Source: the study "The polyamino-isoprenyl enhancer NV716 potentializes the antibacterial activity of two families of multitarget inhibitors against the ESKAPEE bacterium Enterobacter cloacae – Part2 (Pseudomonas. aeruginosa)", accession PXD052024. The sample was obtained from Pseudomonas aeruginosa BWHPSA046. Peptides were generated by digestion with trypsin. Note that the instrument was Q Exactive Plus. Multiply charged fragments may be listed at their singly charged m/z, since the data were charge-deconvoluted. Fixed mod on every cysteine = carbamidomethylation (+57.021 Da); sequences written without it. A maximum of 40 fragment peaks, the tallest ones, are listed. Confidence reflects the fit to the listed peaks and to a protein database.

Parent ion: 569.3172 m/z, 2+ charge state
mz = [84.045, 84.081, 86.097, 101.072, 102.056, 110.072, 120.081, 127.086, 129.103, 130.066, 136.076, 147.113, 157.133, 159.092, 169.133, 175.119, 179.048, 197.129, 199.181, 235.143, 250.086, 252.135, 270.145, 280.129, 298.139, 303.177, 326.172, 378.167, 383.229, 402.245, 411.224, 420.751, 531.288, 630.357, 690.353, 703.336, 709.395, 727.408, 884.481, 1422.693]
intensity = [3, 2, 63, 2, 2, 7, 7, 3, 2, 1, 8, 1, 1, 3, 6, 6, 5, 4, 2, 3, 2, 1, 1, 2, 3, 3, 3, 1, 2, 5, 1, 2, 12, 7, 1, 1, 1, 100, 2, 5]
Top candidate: (pyro)-QSVLPVEVGAR
How sure: confident
Molecular formula: C50H84N14O16 | Monoisotopic mass: 1136.6190 Da | Error: +0.8 ppm | Intensity explained: 79% | Cleavages seen: 7 of 10 | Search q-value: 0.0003 | Neutral mass: 1136.620 Da
Annotated peaks:
y1: 175.119
y3: 303.177
y4: 402.245
y5: 531.288
y6: 630.357
y7: 727.408
y8^2: 420.751
b3: 298.139
b4: 411.224
y7-18: 709.395
b3-18: 280.129
a1: 84.045
a3: 270.145
a4: 383.229
int(PV-28): 169.133
int(PV): 197.129
int(PVE): 326.172
immonium L/I: 86.097
immonium Q: 101.072
immonium E: 102.056